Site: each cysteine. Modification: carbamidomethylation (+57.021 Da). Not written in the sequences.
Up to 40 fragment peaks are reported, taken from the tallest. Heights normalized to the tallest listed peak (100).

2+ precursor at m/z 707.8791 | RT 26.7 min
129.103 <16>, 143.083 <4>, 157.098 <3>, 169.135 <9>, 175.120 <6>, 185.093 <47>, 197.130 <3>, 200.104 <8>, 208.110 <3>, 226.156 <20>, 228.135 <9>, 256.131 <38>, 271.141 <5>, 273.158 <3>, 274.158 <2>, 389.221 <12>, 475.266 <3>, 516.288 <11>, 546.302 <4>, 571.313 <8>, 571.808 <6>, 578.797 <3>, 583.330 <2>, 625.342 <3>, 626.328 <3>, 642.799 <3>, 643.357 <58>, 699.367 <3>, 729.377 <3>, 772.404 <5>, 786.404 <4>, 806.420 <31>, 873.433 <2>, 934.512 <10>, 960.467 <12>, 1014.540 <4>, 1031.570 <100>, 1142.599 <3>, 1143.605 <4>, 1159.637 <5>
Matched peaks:
| m/z | ion |
|---|---|
| 175.120 | y1 +R |
| 475.266 | y5 |
| 546.302 | y6 +A |
| 643.357 | y7 +P |
| 806.420 | y8 +Y |
| 934.512 | y9 +K |
| 1031.570 | y10 +P |
| 516.288 | y10++ |
| 1159.637 | y11 +Q |
| 185.093 | b2 +(+42.01)-AA |
| 256.131 | b3 +A |
| 772.404 | b7 |
| 625.342 | y7-H2O |
| 626.328 | y7-NH3 |
| 1014.540 | y10-NH3 |
| 1142.599 | y11-NH3 |
| 571.313 | y11-H2O++ |
| 571.808 | y11-NH3++ |
| 157.098 | a2 |
| 228.135 | a3 |
| 699.367 | p-NH3++ |
| 143.083 | AA internal |
| 200.104 | AQ internal |
| 226.156 | PK internal |
| 271.141 | AAQ internal |
| 389.221 | PKY internal |
| 1143.605 | y11-NH3 iso1 |
Best hit: (+42.01)-AAAQPKYPAGATAR, 99%
Chemical formula: C62H99N19O19; Theoretical neutral mass: 1413.7365 Da; Precursor mass error: +5.1 ppm; Protein: P2X purinoceptor 2 (P2RX2, Q9UBL9); Taxon: Homo sapiens; Order not shown by the fragments: A1-A2, G10-A13

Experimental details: The specimen is from Homo sapiens. Proteins were subjected to digestion with trypsin. Fragmented by HCD.